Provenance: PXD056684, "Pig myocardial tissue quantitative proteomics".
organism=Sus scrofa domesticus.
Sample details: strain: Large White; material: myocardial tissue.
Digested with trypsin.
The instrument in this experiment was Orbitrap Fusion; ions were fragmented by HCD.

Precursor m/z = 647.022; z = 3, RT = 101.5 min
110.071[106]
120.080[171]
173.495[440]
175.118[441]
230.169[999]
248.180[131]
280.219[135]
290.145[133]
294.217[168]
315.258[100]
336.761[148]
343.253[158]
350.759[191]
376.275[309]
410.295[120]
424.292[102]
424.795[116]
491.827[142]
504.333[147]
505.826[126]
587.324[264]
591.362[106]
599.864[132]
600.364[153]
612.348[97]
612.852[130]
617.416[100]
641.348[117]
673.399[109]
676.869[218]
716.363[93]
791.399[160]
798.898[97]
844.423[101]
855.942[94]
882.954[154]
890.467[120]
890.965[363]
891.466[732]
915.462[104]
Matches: unassigned
Observed mass: 1938.044 Da